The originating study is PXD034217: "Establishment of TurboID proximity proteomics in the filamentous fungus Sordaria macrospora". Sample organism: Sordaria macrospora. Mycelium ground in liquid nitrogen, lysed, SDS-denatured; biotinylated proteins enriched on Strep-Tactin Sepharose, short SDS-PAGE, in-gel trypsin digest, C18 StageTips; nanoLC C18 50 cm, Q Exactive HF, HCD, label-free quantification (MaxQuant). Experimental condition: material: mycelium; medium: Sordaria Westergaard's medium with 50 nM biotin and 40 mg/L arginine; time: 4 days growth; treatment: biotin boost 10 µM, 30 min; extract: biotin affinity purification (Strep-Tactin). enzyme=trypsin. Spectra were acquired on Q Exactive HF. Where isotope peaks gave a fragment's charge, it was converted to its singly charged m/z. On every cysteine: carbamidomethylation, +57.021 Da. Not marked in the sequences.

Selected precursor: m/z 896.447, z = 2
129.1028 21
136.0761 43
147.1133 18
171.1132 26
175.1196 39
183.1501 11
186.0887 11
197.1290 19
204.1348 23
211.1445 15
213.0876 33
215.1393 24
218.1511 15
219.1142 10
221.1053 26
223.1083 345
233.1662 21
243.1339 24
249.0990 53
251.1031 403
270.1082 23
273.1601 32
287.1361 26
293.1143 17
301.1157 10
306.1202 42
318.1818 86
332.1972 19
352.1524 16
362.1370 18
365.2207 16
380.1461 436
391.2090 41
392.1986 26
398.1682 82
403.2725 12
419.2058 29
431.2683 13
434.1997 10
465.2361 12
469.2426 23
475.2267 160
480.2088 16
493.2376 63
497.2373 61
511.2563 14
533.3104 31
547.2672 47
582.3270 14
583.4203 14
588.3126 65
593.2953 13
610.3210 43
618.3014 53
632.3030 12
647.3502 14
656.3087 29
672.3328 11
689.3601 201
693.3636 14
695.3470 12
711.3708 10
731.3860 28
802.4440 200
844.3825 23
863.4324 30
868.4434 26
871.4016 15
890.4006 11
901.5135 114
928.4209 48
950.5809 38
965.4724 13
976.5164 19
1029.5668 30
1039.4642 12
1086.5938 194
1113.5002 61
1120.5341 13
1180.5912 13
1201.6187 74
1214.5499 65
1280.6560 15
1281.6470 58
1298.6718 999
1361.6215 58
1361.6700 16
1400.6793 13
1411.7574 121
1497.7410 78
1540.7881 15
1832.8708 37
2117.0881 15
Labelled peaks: y(1)-H2O = 129.1028, imm Y = 136.0761, y(1) = 147.1133, b(2) = 171.1132, y(2) = 204.1348, b(3) = 318.1818, y(4) = 392.1986, a(4) = 403.2725, b(4) = 431.2683, y(6) = 656.3087, y(8) = 871.4016, y(9) = 928.4209, y(11) = 1113.5002, y(12) = 1214.5499, y(13) = 1361.6215, b(13) = 1400.6793
Leading candidate: VAFLFTGQGSQYTGMGK
ID confidence: 0.90
Modifications: none | Calculated monoisotopic mass: 1790.8662 Da | Share of listed intensity explained: 10% | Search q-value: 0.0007 | Measured neutral mass: 1790.879 Da | Stretches of unproven order: V1-A2, G7-Q8, S10-Q11, Y12-T13, G14-M15